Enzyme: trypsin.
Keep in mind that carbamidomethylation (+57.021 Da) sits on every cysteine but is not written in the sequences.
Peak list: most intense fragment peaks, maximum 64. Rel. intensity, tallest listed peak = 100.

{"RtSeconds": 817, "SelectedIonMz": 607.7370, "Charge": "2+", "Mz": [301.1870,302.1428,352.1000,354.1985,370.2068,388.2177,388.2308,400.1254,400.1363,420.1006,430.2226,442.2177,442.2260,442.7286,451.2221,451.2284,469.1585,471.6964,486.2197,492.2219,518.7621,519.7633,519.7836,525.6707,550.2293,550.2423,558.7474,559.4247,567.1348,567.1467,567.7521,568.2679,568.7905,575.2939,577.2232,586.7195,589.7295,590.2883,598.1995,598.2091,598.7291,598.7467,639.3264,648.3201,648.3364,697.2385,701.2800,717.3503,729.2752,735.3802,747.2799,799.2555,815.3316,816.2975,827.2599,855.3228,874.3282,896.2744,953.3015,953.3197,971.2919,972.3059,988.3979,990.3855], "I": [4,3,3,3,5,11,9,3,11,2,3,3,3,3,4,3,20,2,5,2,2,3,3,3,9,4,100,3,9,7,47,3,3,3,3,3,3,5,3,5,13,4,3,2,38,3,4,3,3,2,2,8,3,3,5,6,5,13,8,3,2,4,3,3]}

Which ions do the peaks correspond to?
y3 = 301.1870, y4-18 = 370.2068, y4 = 388.2177, b2 = 400.1363, b3-98 = 469.1585, y8^2 = 486.2197, b8-18^2 = 525.6707, precursor-98^2 = 558.7474, b3 = 567.1348, precursor-18^2 = 598.7291, y6 = 648.3364, y7-98 = 717.3503, b5-98 = 729.2752, a5 = 799.2555, y7 = 815.3316, b6-98 = 816.2975, b5 = 827.2599, b6-18 = 896.2744, b7-18 = 953.3015

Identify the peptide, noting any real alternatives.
{"Y(ph)RS(ph)PYSGPK": "99%"}

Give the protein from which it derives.
RNA-binding protein 39 (RBM39, Q14498), residues 95 to 103.

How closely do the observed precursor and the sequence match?
The calculated value is m/z 607.7358, and the resulting error is +2.0 ppm.